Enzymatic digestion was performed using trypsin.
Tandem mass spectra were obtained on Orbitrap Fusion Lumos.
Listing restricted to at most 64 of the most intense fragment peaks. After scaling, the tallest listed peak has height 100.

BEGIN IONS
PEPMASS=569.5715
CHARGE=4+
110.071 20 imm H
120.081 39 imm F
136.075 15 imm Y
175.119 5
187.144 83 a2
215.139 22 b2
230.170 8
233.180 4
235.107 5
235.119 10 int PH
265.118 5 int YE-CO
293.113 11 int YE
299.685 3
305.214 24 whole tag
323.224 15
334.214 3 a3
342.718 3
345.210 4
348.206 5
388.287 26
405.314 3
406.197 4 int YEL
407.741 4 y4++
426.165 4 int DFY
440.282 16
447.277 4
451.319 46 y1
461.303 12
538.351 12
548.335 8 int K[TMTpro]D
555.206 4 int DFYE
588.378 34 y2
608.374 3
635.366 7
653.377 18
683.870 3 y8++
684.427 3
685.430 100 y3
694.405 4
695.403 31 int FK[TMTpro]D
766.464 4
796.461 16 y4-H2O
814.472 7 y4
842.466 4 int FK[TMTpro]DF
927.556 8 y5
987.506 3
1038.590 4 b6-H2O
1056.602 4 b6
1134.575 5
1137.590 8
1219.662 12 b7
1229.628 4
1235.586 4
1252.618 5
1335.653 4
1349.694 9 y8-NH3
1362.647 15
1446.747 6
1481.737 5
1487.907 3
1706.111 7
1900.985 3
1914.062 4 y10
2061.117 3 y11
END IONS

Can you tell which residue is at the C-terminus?
K, lysine.

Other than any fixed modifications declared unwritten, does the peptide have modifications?
Yes, it is modified: a TMTpro tag on K4 and a TMTpro tag on K13.

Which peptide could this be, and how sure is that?
#1 TIFK[TMTpro]DFYELEPHK[TMTpro] (99%)

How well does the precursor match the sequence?
The computed m/z is 569.5709; the error is therefore +1.0 ppm.

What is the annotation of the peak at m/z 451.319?
The peak at m/z 451.319 comes from y1, that is, the last residue (K), charge 1+.

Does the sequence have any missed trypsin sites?
The sequence shows 1: after K4.

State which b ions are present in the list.
b2, b6 and b7.